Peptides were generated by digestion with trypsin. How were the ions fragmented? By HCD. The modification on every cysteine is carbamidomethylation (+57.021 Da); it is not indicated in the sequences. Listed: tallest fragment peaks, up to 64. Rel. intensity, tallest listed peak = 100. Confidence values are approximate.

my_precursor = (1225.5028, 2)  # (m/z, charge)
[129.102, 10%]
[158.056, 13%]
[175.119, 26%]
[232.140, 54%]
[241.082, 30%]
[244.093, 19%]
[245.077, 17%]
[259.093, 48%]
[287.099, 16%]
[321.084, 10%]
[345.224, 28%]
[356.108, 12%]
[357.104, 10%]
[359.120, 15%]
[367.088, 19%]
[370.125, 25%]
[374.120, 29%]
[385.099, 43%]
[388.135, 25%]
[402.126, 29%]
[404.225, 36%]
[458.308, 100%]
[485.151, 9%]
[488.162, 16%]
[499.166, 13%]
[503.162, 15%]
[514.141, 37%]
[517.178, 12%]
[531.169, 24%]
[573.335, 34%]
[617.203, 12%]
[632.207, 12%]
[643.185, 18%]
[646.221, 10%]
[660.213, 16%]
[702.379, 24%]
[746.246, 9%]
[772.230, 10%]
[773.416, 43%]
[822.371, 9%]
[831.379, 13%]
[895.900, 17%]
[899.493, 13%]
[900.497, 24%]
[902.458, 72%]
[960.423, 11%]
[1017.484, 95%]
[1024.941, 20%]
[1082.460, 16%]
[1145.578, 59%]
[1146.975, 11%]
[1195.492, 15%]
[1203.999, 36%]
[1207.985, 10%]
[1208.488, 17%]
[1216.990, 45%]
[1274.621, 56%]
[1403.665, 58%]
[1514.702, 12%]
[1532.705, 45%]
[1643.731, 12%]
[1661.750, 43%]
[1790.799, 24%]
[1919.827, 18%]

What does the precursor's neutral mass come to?
2448.991 Da, which is the difference m/z − 1.00728 multiplied by 2.

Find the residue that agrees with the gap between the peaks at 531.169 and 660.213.
Spacing 129.044 -> glutamate (E), residue mass 129.043.

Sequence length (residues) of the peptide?
A total of 20 residues.

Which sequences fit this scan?
[+43.0058]-NEDEEEEEEEKDEAEDLLGR
Estimated confidence: 99%

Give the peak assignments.
y1	175.119
y2	232.140
y3	345.224
y4	458.308
y5	573.335
y6	702.379
y7	773.416
y8	902.458
y9	1017.484
y10	1145.578
y11	1274.621
y12	1403.665
y13	1532.705
y14	1661.750
y14²⁺	831.379
y15	1790.799
y15²⁺	895.900
y16	1919.827
y16²⁺	960.423
y17²⁺	1024.941
y18²⁺	1082.460
y19²⁺	1146.975
b1	158.056
b2	287.099
b3	402.126
b4	531.169
b5	660.213
y13-H2O	1514.702
y14-H2O	1643.731
y14-H2O²⁺	822.371
b3-NH3	385.099
b4-NH3	514.141
b5-NH3	643.185
b6-NH3	772.230
precursor-NH3²⁺	1216.990
int(EE-H2O)	241.082
int(ED)	245.077
int(EE)	259.093
int(EDE-H2O)	356.108
int(EEE-H2O)	370.125
int(EDE)	374.120
int(EEE)	388.135
int(EDEE)	503.162
int(EEEE)	517.178